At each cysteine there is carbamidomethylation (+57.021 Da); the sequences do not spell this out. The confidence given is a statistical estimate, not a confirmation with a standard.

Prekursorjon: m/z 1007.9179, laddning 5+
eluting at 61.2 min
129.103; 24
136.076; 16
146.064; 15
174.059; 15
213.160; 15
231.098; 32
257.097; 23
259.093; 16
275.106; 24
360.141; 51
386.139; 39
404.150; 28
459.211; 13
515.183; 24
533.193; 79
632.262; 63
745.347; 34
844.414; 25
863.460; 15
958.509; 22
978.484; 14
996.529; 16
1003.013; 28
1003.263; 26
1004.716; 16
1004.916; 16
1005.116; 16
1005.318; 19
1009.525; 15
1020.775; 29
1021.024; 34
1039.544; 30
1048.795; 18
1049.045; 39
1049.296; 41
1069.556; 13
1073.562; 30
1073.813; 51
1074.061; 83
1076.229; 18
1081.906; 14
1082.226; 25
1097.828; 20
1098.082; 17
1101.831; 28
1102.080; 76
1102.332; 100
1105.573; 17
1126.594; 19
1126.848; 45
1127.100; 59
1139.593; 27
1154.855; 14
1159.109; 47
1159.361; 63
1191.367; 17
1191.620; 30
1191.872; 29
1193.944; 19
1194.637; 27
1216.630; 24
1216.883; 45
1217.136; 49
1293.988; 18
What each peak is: {"136.076": "imm Y", "146.064": "a1+", "174.059": "b1+", "257.097": "b2-H2O+", "275.106": "b2+", "360.141": "int TEE", "386.139": "b3-H2O+", "404.150": "b3+", "459.211": "int TEEV", "515.183": "b4-H2O+", "533.193": "b4+", "632.262": "b5+", "745.347": "b6+", "844.414": "b7+", "863.460": "y6+", "978.484": "y7+", "996.529": "y23+++", "1009.525": "y15++", "1073.562": "y16++", "1081.906": "y25+++", "1105.573": "y26+++", "1139.593": "b10-NH3+", "1293.988": "y30+++"}
First choice: [Acetyl]-MTEEVIVIAKWDYTAQQDQELDIKKNERLWLLDDSKTWWR [probable, 90%]
Calculated mass: 5034.5226 Da | Backbone bonds with an ion: 15 of 39 | Organism: Homo sapiens | Observed mass: 5034.553 Da

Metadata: Organism: Homo sapiens. Digestion protease: trypsin. Fragmentation type: HCD.